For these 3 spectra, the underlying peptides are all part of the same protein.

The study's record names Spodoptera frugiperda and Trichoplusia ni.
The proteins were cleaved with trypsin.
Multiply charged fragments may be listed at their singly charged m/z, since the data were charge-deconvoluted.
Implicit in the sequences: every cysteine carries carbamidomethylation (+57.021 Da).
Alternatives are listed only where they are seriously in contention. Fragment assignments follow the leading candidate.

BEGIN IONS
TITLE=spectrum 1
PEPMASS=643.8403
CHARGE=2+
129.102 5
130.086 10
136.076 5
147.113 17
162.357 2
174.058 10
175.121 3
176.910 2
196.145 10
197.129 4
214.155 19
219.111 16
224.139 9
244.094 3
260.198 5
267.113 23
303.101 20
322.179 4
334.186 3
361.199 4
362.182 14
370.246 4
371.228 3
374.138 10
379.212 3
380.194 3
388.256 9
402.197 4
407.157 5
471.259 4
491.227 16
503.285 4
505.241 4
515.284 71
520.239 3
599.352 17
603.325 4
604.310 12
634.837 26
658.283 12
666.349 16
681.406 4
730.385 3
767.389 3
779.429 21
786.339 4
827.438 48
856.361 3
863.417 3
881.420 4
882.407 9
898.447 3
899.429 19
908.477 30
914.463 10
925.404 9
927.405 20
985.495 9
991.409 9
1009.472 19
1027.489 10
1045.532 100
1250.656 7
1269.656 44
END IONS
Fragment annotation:
  147.113 y1
  260.198 y2
  388.256 y3
  503.285 y4
  666.349 y5
  779.429 y6
  908.477 y7
  1045.532 y8
  379.212 b3
  899.429 b7
  1027.489 b8
  129.102 y1-H2O
  130.086 y1-NH3
  370.246 y3-H2O
  371.228 y3-NH3
  224.139 b2-H2O
  361.199 b3-H2O
  362.182 b3-NH3
  491.227 b4-NH3
  603.325 b5-H2O
  604.310 b5-NH3
  881.420 b7-H2O
  882.407 b7-NH3
  1009.472 b8-H2O
  505.241 b8-H2O 2+
  214.155 a2
  634.837 prec-H2O 2+
  244.094 int N[Deamidated]Q
  380.194 int IHE
  407.157 int YN[Deamidated]Q
  520.239 int IYN[Deamidated]Q
  136.076 Y immonium
Sequence: QIHEIYN[Deamidated]QIK [confident, 99%]

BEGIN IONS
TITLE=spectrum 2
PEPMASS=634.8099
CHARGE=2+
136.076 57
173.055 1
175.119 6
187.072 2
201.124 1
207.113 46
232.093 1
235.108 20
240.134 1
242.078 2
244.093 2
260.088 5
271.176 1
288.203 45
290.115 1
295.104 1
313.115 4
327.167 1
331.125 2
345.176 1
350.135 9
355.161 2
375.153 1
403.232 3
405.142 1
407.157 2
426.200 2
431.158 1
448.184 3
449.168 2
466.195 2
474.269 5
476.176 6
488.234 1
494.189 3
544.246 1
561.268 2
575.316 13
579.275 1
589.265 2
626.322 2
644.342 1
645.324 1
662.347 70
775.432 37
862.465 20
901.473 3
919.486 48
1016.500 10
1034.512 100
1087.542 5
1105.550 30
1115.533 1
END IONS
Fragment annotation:
  175.119 y1
  288.203 y2
  403.232 y3
  474.269 y4
  575.316 y5
  662.347 y6
  775.432 y7
  862.465 y8
  919.486 y9
  1034.512 y10
  1105.550 y11
  235.108 b2
  350.135 b3
  407.157 b4
  494.189 b5
  271.176 y2-NH3
  644.342 y6-H2O
  645.324 y6-NH3
  901.473 y9-H2O
  1016.500 y10-H2O
  1087.542 y11-H2O
  476.176 b5-H2O
  589.265 b6-H2O
  207.113 a2
  466.195 a5
  173.055 int N[Deamidated]G
  187.072 int AN[Deamidated]
  201.124 int SI
  242.078 int N[Deamidated]GS-H2O
  244.093 int AN[Deamidated]G
  260.088 int N[Deamidated]GS
  331.125 int AN[Deamidated]GS
  345.176 int GSIS
  375.153 int STAD
  136.076 Y immonium
Sequence: YAN[Deamidated]GSISTADLR [confident, 99%]

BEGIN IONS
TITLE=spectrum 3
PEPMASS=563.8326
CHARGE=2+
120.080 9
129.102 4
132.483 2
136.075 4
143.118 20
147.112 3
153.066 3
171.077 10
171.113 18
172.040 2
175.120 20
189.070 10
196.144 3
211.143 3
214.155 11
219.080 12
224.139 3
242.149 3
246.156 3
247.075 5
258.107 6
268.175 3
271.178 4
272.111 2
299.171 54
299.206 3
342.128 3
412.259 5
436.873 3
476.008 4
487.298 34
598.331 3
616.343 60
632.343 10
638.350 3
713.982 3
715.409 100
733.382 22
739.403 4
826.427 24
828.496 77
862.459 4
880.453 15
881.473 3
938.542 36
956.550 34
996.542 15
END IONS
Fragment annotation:
  175.120 y1
  246.156 y2
  487.298 y5
  616.343 y6
  715.409 y7
  828.496 y8
  956.550 y9
  171.113 b2
  299.171 b3
  412.259 b4
  598.331 y6-H2O
  938.542 y9-H2O
  143.118 a2
  271.178 a3
  214.155 int QI-CO
  242.149 int QI
  258.107 int EGA
Sequence: AVQIVEGALAR [confident, 99%]

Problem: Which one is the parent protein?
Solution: Succinate dehydrogenase [ubiquinone] flavoprotein subunit, mitochondrial (LOC113493067, A0A7E5VEH7, Trichoplusia ni).

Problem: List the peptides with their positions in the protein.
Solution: YANGSISTADLR (493-504), QIHEIYNQIK (530-539), AVQIVEGALAR (567-577).

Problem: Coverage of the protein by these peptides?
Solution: Sequence coverage: 33/656 residues, 5%.